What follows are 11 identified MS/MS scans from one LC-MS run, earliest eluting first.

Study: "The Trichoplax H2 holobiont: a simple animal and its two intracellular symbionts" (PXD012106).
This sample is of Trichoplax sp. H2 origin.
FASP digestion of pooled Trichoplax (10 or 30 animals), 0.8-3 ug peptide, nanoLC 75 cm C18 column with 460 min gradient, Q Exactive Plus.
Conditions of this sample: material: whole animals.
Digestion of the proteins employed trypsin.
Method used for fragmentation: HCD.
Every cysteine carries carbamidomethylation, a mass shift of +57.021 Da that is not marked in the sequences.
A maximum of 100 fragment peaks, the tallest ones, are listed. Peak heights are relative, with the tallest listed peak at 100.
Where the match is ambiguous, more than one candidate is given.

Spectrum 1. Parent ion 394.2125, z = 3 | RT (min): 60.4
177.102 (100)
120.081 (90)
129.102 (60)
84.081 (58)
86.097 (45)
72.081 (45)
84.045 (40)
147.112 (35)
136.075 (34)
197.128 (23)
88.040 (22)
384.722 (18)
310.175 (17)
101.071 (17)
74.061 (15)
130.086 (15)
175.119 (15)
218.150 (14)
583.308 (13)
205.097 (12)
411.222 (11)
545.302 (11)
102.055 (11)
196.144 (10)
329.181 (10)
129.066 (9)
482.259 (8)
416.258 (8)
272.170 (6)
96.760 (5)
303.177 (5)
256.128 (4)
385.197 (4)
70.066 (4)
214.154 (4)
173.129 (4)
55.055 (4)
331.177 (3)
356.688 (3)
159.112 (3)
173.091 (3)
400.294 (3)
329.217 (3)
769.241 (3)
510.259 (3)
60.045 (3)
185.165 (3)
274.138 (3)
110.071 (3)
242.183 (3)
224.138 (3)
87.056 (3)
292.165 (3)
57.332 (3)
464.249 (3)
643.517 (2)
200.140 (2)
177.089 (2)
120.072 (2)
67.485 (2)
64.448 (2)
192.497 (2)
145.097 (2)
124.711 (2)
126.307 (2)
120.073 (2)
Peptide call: KLSVDQYEAK (fairly confident, 90%)
Backbone bonds with an ion: 5 of 9; Protein: Prefoldin subunit 5 (TRIADDRAFT_53868, B3RQD6)
Explained peaks: 60.05 immonium S, 72.08 immonium V, 74.06 y1(2+), 84.05 immonium E-H2O, 84.08 immonium K-NH3, 86.10 immonium L/I, 88.04 immonium D, 101.07 immonium Q, 102.06 immonium E, 129.10 y1-H2O, 130.09 y1-NH3, 136.08 immonium Y, 147.11 y1, 200.14 y2-H2O, 218.15 y2, 242.18 b2, 329.18 y3-H2O, 329.22 b3, 510.26 y4

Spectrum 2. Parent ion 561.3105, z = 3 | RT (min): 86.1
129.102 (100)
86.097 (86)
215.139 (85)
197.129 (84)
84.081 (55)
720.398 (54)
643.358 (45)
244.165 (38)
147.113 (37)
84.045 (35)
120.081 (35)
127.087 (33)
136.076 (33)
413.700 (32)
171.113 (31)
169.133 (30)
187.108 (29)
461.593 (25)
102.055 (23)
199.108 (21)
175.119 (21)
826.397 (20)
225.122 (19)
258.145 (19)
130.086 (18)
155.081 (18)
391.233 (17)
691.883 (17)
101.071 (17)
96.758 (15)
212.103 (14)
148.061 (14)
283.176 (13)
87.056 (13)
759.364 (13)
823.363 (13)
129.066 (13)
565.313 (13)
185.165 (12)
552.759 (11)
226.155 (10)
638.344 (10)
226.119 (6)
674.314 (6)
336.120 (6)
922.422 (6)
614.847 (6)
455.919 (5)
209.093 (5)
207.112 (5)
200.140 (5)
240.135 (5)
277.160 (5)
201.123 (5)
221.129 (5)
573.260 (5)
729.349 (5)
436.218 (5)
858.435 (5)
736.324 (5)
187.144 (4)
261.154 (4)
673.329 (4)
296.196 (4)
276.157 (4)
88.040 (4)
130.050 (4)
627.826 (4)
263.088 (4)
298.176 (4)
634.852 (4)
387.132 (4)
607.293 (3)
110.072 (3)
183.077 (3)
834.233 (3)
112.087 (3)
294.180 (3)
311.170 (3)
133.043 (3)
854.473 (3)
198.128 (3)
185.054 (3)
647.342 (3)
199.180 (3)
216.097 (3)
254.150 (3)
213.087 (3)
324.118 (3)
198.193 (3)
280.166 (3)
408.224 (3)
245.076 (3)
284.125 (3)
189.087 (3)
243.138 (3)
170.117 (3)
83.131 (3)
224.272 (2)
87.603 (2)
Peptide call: EIGPGVEIREPTKEK (confident, 99%)
Backbone bonds with an ion: 7 of 14; Protein: b(0,+)-type amino acid transporter 1 (TRIADDRAFT_35818, B3RV89)
Explained peaks: 84.05 immonium E-H2O, 84.08 immonium K-NH3, 86.10 immonium L/I, 102.06 a1, 112.09 immonium R-NH3, 129.10 y1-H2O, 130.09 y1-NH3, 147.11 y1, 212.10 internal GPG, 215.14 a2, 225.12 b2-H2O, 243.14 b2, 254.15 internal PGV, 258.15 y2-H2O, 276.16 y2, 311.17 internal GPGV, 436.22 b5-H2O, 461.59 y12(3+), 565.31 y9(2+), 614.85 y10(2+), 634.85 y11-NH3(2+), 643.36 y11(2+), 691.88 y12(2+), 720.40 y13(2+)

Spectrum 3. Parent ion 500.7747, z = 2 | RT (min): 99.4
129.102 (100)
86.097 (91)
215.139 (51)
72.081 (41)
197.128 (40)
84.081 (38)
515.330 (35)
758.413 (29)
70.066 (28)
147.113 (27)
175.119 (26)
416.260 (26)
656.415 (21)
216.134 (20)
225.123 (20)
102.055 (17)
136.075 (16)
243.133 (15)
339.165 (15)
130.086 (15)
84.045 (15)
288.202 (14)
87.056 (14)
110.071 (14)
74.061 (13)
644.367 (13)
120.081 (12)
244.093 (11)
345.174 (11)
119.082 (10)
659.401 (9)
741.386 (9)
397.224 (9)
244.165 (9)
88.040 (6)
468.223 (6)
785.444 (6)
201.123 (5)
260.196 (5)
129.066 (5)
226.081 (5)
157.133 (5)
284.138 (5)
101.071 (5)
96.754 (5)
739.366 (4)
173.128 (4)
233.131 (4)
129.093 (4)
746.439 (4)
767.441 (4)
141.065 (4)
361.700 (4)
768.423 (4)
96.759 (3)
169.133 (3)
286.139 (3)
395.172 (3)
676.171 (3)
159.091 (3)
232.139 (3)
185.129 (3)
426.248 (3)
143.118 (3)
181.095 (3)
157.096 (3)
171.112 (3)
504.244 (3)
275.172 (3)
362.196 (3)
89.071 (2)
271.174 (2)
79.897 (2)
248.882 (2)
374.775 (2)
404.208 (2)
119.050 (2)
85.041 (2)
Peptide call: ELNEVQLR (confident, 99%)
Backbone bonds with an ion: 6 of 7; Protein: Stereocilin LRR domain-containing protein (TRIADDRAFT_63672, B3RPN8)
Explained peaks: 72.08 immonium V, 84.05 immonium E-H2O, 86.10 immonium L/I, 87.06 immonium N, 101.07 immonium Q, 102.06 a1, 175.12 y1, 215.14 a2, 225.12 b2-H2O, 226.08 internal NE-H2O, 243.13 b2, 244.09 internal NE, 271.17 y2-NH3, 288.20 y2, 339.17 b3-H2O, 416.26 y3, 515.33 y4, 644.37 y5, 741.39 y6-NH3, 758.41 y6

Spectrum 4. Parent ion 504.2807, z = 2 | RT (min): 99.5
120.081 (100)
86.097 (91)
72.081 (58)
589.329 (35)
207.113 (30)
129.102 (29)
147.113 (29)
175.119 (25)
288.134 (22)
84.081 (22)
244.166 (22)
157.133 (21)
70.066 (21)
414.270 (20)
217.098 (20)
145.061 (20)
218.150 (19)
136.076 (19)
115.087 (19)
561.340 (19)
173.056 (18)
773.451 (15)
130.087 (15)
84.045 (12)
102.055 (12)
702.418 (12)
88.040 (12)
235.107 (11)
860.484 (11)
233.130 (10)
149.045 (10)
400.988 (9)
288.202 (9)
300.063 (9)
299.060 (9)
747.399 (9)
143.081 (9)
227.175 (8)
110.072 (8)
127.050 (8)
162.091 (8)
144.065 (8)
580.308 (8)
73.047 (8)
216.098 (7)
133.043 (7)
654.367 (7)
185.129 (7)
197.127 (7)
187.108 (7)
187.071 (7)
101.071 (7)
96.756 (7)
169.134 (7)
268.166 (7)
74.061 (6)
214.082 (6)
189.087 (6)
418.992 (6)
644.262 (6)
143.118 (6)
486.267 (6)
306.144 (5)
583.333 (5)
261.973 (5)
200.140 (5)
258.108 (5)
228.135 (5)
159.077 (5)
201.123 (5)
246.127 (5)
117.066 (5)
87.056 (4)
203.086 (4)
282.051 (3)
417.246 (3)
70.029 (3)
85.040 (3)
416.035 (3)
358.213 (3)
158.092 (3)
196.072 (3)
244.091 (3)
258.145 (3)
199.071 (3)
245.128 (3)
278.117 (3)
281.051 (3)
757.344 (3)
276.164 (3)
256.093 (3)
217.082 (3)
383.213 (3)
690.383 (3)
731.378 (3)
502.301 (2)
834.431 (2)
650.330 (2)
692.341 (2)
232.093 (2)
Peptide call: FSAISQNLK (confident, 99%)
Backbone bonds with an ion: 6 of 8; Protein: 1-phosphatidylinositol 4,5-bisphosphate phosphodiesterase (TRIADDRAFT_61894, B3SC97)
Explained peaks: 84.05 immonium Q-NH3, 84.08 immonium K-NH3, 86.10 immonium L/I, 87.06 immonium N, 101.07 immonium Q, 120.08 immonium F, 129.10 y1-H2O, 130.09 y1-NH3, 147.11 y1, 207.11 a2, 217.10 b2-H2O, 235.11 b2, 288.13 b3-H2O, 306.14 b3, 502.30 y4, 589.33 y5, 702.42 y6, 773.45 y7, 860.48 y8

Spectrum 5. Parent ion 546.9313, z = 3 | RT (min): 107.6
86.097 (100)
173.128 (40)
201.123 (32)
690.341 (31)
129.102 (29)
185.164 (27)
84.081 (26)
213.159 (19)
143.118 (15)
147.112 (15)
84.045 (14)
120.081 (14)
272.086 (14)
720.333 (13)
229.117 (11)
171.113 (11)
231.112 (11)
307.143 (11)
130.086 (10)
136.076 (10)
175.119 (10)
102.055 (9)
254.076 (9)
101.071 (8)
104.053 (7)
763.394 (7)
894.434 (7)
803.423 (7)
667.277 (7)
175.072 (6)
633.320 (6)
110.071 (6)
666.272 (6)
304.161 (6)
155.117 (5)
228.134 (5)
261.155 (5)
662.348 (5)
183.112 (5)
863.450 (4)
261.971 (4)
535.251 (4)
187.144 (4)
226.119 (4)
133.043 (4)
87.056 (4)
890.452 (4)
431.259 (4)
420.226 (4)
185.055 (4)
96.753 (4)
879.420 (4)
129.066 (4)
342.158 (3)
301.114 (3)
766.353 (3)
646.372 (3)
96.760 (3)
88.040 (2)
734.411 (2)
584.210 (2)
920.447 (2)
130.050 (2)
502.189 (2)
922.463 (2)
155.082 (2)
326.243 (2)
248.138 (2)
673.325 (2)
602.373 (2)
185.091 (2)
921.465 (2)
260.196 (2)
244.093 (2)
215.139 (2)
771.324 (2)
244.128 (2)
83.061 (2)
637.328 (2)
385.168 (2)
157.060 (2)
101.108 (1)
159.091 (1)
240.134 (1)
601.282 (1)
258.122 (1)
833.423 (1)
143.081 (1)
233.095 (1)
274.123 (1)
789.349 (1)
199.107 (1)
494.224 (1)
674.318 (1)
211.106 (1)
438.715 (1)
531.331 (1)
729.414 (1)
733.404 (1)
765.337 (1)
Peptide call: QFEDKASLGQDLCK (confident, 99%)
Backbone bonds with an ion: 7 of 13; Protein: 6-phosphogluconolactonase (TRIADDRAFT_23609, B3RVC2)
Explained peaks: 84.05 immonium E-H2O, 84.08 immonium K-NH3, 86.10 immonium L/I, 88.04 immonium D, 101.07 a1, 101.11 immonium K, 102.06 immonium E, 120.08 immonium F, 129.10 y1-H2O, 130.09 y1-NH3, 133.04 immonium C(cam), 147.11 y1, 248.14 a2, 258.12 b2-H2O, 301.11 internal GQD, 307.14 y2, 420.23 y3, 502.19 b4-H2O, 535.25 y4, 601.28 b11-H2O(2+), 673.33 y12-H2O(2+), 720.33 y6, 833.42 y7, 920.45 y8

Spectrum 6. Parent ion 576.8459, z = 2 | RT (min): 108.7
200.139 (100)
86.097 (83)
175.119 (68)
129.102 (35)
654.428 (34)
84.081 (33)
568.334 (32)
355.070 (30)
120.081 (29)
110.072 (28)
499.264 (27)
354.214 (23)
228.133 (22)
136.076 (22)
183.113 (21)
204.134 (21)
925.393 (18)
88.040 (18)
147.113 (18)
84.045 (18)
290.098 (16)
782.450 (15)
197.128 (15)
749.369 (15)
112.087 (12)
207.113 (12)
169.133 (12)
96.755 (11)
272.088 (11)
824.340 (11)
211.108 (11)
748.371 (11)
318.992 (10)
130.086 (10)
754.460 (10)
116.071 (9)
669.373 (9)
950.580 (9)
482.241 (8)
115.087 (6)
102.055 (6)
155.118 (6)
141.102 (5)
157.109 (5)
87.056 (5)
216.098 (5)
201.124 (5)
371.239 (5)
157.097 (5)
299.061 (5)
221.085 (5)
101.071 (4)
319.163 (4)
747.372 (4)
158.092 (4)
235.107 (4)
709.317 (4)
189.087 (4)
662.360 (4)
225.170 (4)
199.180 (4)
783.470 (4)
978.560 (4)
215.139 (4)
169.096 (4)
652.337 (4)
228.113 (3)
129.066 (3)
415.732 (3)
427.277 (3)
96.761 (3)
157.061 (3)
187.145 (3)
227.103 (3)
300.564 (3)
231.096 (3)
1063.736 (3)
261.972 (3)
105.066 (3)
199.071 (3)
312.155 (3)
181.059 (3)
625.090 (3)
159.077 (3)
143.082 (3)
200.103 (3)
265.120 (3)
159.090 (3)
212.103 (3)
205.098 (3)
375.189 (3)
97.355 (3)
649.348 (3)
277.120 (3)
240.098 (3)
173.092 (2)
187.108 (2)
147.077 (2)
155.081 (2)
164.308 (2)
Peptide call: RLNDVAIPVR (fairly confident, 90%)
Backbone bonds with an ion: 4 of 9; Protein: Cytochrome c oxidase subunit 5A, mitochondrial (TRIADDRAFT_22356, B3RT21)
Explained peaks: 86.10 immonium L/I, 87.06 immonium N, 88.04 immonium D, 112.09 immonium R-NH3, 157.11 y1-H2O, 158.09 y1-NH3, 175.12 y1, 354.21 y3-NH3, 371.24 y3, 499.26 b4, 568.33 parent-NH3(2+), 652.34 b6-NH3, 654.43 y6, 669.37 b6, 754.46 a7, 782.45 b7

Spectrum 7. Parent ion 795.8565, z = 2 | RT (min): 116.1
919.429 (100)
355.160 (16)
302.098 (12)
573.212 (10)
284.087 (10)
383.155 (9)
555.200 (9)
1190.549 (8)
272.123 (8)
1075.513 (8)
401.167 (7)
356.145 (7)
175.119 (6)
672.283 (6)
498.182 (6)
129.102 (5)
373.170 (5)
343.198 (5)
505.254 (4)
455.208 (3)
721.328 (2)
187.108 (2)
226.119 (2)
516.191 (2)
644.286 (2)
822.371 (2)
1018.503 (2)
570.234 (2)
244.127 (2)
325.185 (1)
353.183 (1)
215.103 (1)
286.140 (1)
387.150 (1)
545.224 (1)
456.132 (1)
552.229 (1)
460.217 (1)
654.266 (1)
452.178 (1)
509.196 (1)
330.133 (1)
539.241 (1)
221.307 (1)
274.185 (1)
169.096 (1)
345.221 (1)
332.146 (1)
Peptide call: EGDVDGVPTSECAVR (confident, 99%)
Backbone bonds with an ion: 11 of 14; Protein: Hcy-binding domain-containing protein (TRIADDRAFT_63717, B3RR63)
Explained peaks: 175.12 y1, 187.11 internal DV-CO, 215.10 internal DV, 272.12 internal GDV, 274.19 y2, 284.09 b3-H2O, 286.14 internal PTS, 302.10 b3, 345.22 y3, 373.17 a4, 383.16 b4-H2O, 387.15 internal GDVD, 401.17 b4, 460.22 y8(2+), 498.18 b5-H2O, 505.25 y4, 516.19 b5, 555.20 b6-H2O, 573.21 b6, 644.29 a7, 654.27 b7-H2O, 672.28 b7, 721.33 y6, 822.37 y7, 919.43 y8, 1018.50 y9, 1075.51 y10, 1190.55 y11

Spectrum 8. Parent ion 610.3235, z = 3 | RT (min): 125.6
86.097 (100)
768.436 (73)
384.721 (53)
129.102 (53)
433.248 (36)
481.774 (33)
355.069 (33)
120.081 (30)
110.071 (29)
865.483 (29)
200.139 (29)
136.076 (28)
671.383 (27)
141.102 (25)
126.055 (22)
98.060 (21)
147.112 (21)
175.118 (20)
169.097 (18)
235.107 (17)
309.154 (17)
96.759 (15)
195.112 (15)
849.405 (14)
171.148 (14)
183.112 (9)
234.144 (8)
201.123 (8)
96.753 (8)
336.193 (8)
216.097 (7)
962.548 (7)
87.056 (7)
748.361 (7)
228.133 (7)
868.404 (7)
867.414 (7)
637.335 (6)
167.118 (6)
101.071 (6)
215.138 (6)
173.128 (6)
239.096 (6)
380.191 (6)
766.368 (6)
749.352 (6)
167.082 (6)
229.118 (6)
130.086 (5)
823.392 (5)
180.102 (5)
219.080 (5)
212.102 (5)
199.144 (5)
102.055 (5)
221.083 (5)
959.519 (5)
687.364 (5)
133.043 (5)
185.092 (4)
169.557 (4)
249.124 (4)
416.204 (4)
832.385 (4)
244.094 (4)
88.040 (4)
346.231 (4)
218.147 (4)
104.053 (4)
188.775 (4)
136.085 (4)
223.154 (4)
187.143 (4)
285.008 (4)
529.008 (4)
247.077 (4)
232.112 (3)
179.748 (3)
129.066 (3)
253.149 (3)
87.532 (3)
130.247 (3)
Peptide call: APPNPSTTTPPPPASQIR (fairly confident, 90%)
Backbone bonds with an ion: 8 of 17; Protein: RRM domain-containing protein (TRIADDRAFT_56724, B3RWE9)
Explained peaks: 86.10 immonium L/I, 87.06 immonium N, 101.07 immonium Q, 141.10 a2, 167.08 internal PS-H2O, 167.12 internal PP-CO, 169.10 b2, 175.12 y1, 185.09 internal PS, 195.11 internal PP, 212.10 internal PN, 216.10 internal SQ, 309.15 internal PPN, 336.19 y6(2+), 380.19 b4, 384.72 y7(2+), 433.25 y8(2+), 481.77 y9(2+), 671.38 y6, 748.36 b8-H2O, 749.35 b8-NH3, 766.37 b8, 768.44 y7, 849.41 b9-H2O, 865.48 y8, 867.41 b9, 962.55 y9

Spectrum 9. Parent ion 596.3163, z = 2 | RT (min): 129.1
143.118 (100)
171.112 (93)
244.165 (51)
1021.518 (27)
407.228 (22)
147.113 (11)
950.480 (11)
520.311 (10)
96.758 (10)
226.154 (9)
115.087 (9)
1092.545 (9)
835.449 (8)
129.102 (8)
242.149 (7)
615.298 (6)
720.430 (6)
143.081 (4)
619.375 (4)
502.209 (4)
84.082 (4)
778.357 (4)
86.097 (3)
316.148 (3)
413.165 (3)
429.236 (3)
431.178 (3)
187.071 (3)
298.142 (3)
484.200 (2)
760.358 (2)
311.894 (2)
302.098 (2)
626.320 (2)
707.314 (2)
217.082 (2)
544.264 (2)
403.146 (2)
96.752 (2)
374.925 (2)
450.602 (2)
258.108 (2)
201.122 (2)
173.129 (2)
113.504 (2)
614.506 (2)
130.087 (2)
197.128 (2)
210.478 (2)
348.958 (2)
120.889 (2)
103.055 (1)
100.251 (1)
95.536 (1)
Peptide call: VAADDTVLYPK (confident, 99%)
Backbone bonds with an ion: 10 of 10; Protein: Uncharacterized protein (TRIADDRAFT_37427, B3RT97)
Explained peaks: 84.08 immonium K-NH3, 86.10 immonium L/I, 115.09 internal AA-CO, 129.10 y1-H2O, 130.09 y1-NH3, 143.08 internal AA, 143.12 a2, 147.11 y1, 171.11 b2, 173.13 internal TV-CO, 187.07 internal AD, 201.12 internal TV, 217.08 internal DT, 226.15 y2-H2O, 242.15 b3, 244.17 y2, 258.11 internal AAD, 302.10 internal ADD, 316.15 internal DTV, 403.15 internal ADDT, 407.23 y3, 429.24 internal DTVL, 431.18 internal DDTV, 520.31 y4, 619.38 y5, 720.43 y6, 835.45 y7, 950.48 y8, 1021.52 y9, 1092.55 y10

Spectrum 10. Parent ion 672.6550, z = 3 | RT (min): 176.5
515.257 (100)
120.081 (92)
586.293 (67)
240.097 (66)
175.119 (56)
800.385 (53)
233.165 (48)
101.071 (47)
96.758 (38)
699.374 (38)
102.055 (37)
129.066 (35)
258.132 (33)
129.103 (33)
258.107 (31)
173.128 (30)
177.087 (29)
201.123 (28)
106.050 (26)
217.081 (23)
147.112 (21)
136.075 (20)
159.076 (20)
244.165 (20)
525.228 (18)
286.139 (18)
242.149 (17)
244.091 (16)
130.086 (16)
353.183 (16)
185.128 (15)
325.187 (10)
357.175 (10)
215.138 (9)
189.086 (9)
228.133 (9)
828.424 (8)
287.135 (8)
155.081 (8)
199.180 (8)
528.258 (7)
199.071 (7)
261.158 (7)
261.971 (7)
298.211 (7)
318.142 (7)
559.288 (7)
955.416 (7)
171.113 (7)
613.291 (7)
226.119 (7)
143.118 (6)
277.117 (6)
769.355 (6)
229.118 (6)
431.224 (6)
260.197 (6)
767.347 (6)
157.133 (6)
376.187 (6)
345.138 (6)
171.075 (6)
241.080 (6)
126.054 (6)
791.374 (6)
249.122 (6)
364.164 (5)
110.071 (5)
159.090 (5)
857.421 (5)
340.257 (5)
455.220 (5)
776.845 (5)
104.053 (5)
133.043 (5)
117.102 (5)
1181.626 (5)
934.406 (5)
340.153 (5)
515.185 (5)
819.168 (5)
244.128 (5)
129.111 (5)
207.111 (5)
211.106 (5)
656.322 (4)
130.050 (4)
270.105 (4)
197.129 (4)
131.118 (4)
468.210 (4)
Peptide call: EQIDGLESTSEQLAPQDR (fairly confident, 90%)
Backbone bonds with an ion: 6 of 17; Protein: Spectrin beta chain (TRIADDRAFT_32414, B3SAT8)
Explained peaks: 101.07 immonium Q, 102.06 a1, 175.12 y1, 240.10 b2-H2O, 241.08 b2-NH3, 249.12 y4-H2O(2+), 258.11 b2, 258.13 y4(2+), 286.14 internal IDG, 345.14 internal SEQ, 353.18 b3-H2O, 357.18 internal QID, 468.21 b4-H2O, 515.26 y4, 525.23 b5-H2O, 586.29 y5, 656.32 b6, 699.37 y6, 767.35 b7-H2O

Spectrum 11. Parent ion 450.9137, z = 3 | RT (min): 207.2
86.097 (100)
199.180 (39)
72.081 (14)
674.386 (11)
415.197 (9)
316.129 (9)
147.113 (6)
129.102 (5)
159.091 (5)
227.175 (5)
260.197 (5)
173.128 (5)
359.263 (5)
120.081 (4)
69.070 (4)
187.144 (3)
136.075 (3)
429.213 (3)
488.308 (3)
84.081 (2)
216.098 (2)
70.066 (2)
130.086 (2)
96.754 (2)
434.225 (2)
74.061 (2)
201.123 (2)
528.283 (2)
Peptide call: TVTNFVALATGEK (fairly confident, 90%)
Backbone bonds with an ion: 3 of 12; Protein: Peptidyl-prolyl cis-trans isomerase (TRIADDRAFT_37364, B3RS46)
Explained peaks: 72.08 immonium V, 74.06 y1(2+), 84.08 immonium K-NH3, 86.10 immonium L/I, 120.08 immonium F, 129.10 y1-H2O, 130.09 y1-NH3, 147.11 y1, 173.13 a2, 201.12 b2, 216.10 internal TN, 434.23 y4